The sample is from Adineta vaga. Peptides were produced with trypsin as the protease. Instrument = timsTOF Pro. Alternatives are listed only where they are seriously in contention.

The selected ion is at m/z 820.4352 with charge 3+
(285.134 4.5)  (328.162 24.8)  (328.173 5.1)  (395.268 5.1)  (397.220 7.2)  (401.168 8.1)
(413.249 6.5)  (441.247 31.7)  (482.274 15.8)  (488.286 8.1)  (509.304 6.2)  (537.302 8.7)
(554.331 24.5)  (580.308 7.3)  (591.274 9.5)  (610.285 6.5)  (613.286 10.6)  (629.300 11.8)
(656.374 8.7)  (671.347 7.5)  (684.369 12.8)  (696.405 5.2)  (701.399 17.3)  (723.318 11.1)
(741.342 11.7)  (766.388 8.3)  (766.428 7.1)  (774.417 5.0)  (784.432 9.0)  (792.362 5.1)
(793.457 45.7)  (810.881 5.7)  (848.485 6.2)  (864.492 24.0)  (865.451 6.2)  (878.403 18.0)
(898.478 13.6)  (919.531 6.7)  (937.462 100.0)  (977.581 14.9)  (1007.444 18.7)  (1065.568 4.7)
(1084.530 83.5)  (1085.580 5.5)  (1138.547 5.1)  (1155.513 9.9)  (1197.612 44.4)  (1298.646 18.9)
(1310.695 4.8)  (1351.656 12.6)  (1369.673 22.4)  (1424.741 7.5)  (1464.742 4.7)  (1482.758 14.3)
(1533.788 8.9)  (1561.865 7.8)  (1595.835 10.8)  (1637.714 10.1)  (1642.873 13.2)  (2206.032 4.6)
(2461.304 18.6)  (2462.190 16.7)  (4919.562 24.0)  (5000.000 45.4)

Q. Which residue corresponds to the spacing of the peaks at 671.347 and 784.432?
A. The two peaks differ by 113.085; this matches leucine or isoleucine (L/I), residue mass 113.084.

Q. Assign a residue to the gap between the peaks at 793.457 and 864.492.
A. The gap equals 71.035 and corresponds to alanine (A), which has a residue mass of 71.037.

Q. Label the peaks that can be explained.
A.
* 285.134 = b2
* 395.268 = int LLAP
* 401.168 = int PSTD
* 482.274 = y4
* 671.347 = b6
* 696.405 = y6
* 766.428 = b7-H2O
* 784.432 = b7
* 793.457 = y7
* 864.492 = y8
* 898.478 = b8
* 977.581 = y9
* 1298.646 = b12
* 1351.656 = b13-H2O
* 1369.673 = b13
* 1464.742 = b14-H2O
* 1482.758 = b14
* 1561.865 = y15
* 1595.835 = b15

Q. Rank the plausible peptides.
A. FHLATTINPSTDALLAPTIPTHK
Match confidence: highly likely

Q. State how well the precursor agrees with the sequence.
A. m/z calculated: 820.4479. Resulting error: -15.5 ppm.

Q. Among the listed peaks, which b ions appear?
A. b2, b6, b7, b8, b12, b13, b14 and b15.

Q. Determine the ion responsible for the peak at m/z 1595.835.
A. m/z 1595.835 represents b15, namely the first 15 residues (FHLATTINPSTDALL), charge 1+.